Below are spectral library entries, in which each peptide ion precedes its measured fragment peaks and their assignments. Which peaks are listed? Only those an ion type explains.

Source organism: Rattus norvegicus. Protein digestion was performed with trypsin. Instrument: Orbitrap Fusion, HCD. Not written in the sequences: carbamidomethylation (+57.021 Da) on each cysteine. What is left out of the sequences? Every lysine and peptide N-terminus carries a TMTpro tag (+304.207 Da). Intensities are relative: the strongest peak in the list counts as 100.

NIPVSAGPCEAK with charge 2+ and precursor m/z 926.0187
419.257,100 (b(1))
532.341,44 (b(2))
451.320,44 (y(1))
1319.693,36 (y(10))
504.347,33 (a(2))
305.215,32 (cleaved tag)
965.503,23 (y(6))
1123.573,18 (y(8))
522.357,18 (y(2))
908.484,17 (y(5))
1036.543,12 (y(7))
651.399,10 (y(3))
391.262,8 (a(1))
728.463,7 (b(4))
815.494,6 (b(5))
700.466,6 (a(4))
886.530,6 (b(6))
811.434,6 (y(4))
How sure: confident

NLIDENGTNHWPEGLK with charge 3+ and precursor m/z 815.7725
847.521,100 (y(5))
451.320,59 (y(1))
1275.651,35 (b(9))
760.452,30 (b(4))
532.341,27 (b(2))
645.425,25 (b(3))
621.425,24 (y(3))
305.214,21 (cleaved tag)
419.257,19 (b(1))
706.858,18 (b(10)(2+))
889.495,15 (b(5))
159.091,13 (immonium W)
1033.601,12 (y(6))
324.145,11 (HW internal)
564.404,10 (y(2))
296.150,9 (HW-CO internal)
224.114,9 (NH-CO internal)
750.468,9 (y(4))
1161.609,8 (b(8))
1003.537,8 (b(6))
252.109,8 (NH internal)
1060.561,5 (b(7))
245.076,4 (DE internal)
424.264,4 (y(5)(2+))
504.346,4 (a(2))
284.124,4 (PEG internal)
1257.645,4 (b(9)-H2O)
697.851,4 (b(10)-H2O(2+))
227.103,4 (PE internal)
732.458,3 (y(4)-H2O)
829.509,3 (y(5)-H2O)
How sure: confident